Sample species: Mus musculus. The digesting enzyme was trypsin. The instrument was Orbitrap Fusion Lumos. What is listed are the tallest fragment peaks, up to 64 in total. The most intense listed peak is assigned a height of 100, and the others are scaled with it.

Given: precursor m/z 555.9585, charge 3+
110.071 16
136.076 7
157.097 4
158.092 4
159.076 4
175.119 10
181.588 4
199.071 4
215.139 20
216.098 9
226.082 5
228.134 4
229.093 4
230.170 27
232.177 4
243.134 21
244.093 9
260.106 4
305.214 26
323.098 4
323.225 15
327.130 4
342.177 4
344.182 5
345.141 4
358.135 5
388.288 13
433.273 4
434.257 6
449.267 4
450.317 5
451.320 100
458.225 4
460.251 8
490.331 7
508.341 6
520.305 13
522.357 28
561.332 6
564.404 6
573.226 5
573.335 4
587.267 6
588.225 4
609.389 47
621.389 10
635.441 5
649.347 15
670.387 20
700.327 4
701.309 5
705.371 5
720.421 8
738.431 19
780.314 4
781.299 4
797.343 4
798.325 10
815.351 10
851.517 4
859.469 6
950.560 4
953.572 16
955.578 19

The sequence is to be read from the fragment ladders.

A neutral mass of 1664.854 Da follows from the precursor at m/z 555.9585 with charge 3+.

y series, read from the C-terminus, beginning at water plus a proton (19.018):
y1 451.320: +432.302 = K(+304.21)
y2 522.357: +71.037 = A
y3 609.389: +87.032 = S
y4 738.431: +129.042 = E
y5 851.517: +113.086 = L/I
MH+ minus the last y ion: 814.34 = an unread stretch

Stepping through the b ions from the N-terminus, beginning from a proton (1.007):
b2 243.134: +242.127 = a gap consistent with E + L/I
b3 344.182: +101.048 = T
b4 458.225: +114.043 = N
b5 587.267: +129.042 = E
b6 701.309: +114.042 = N
b7 815.351: +114.042 = N

These steps get as far as [242.127]TNENNLESAK(tmtpro), leaving the gaps open. I and L are not distinguished.

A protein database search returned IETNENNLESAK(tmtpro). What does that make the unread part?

- IE: calculated 242.127, observed 242.127
Whole peptide: calculated 1664.854 Da, measured 1664.854.

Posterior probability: 99%
Explained peaks: int(SA) = 159.076, a(2) = 215.139, int(TN) = 216.098, int(NE-H2O) = 226.082, int(NL) = 228.134, int(NN) = 229.093, b(2) = 243.134, int(NE) = 244.093, tag ion = 305.214, int(ETN-H2O) = 327.130, int(NNL) = 342.177, b(3) = 344.182, int(ETN) = 345.141, int(NEN) = 358.135, y(1) = 451.320, b(4) = 458.225, y(2) = 522.357, b(5) = 587.267, y(3) = 609.389, b(6) = 701.309, y(4)-H2O = 720.421, y(4) = 738.431, b(7)-H2O = 797.343, b(7)-NH3 = 798.325, b(7) = 815.351, y(5) = 851.517